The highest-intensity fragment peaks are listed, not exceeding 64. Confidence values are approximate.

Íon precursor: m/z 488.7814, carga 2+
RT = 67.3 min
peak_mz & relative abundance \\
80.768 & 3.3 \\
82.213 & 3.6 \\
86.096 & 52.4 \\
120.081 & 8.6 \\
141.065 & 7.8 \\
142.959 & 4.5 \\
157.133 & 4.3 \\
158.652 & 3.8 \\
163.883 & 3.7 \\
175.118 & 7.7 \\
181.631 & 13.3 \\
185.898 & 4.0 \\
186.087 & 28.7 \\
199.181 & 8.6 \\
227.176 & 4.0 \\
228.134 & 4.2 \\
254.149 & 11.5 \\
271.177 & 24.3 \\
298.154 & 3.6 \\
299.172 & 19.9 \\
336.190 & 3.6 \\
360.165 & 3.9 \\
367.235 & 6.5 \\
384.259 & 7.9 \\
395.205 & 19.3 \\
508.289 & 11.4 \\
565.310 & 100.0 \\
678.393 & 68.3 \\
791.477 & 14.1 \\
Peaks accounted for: y_5 at 565.310, y_6 at 678.393, imm(L/I) at 86.096, b_3 at 186.087, a_4 at 271.177, b_4 at 299.172, y_3 at 395.205, y_7 at 791.477, y_4 at 508.289, internal LL-28 at 199.181, y_1 at 175.118, internal GIG at 228.134, internal LL at 227.176
Call: GGALLGIGYR (99%)
Formula: C44H73N13O12
Theoretical neutral mass: 975.5502 Da
Precursor mass error: -2.0 ppm
Intensity explained: 79%
Cleavages seen: 6 of 9
Measured neutral mass: 975.548 Da

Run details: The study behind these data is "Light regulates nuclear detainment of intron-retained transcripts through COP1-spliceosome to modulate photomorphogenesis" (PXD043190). Source organism: Arabidopsis thaliana. The proteins had been digested by trypsin. Data were collected with HCD fragmentation on Orbitrap Fusion.